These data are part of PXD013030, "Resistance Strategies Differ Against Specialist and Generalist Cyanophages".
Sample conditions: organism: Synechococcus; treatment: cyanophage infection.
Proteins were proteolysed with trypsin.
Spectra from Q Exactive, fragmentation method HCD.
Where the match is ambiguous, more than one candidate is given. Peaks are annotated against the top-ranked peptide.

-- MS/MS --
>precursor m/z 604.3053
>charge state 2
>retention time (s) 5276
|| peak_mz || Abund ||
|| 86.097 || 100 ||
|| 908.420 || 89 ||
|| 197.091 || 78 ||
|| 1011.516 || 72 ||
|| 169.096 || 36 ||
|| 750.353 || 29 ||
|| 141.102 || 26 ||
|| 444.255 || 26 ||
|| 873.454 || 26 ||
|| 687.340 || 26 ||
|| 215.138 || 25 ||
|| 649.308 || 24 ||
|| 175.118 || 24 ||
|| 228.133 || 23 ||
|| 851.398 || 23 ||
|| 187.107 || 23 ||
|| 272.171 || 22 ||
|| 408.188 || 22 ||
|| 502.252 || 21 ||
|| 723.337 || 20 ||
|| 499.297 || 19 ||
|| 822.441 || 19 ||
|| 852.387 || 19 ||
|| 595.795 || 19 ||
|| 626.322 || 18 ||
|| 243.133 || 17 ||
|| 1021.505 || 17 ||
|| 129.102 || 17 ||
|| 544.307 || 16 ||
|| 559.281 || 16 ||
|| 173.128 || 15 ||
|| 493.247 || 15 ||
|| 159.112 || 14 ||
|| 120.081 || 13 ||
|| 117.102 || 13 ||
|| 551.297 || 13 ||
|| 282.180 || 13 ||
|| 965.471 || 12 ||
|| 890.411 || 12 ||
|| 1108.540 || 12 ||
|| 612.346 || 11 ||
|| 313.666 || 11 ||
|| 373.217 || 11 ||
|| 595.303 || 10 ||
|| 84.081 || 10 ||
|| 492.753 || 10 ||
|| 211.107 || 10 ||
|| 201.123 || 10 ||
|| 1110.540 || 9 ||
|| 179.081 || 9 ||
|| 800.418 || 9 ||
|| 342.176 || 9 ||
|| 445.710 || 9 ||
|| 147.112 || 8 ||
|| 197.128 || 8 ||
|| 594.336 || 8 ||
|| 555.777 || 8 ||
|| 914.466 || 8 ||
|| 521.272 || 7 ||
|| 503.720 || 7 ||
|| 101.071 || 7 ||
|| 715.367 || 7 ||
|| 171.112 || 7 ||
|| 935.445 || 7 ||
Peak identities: {"175.12": "y1 +R", "649.31": "y5", "750.35": "y6 +T", "851.40": "y7 +T", "908.42": "y8 +G", "1021.51": "y9 +I", "1108.54": "y10 +S", "187.11": "b2 +VS", "890.41": "y8-H2O", "445.71": "y8-H2O++", "502.25": "y9-H2O++", "169.10": "b2-H2O", "282.18": "b3-H2O", "159.11": "a2", "595.30": "precursor-H2O++", "595.80": "precursor-NH3++", "86.10": "L/I immonium", "101.07": "Q immonium"}
Leading candidate: VSIGTTSQMQR [firm, 99%]
Modified residues: none; Formula: C48H86N16O18S; Cleavages seen: 7 of 10; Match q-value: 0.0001; Observed mass: 1206.596 Da; Order not shown by the fragments: S7-Q10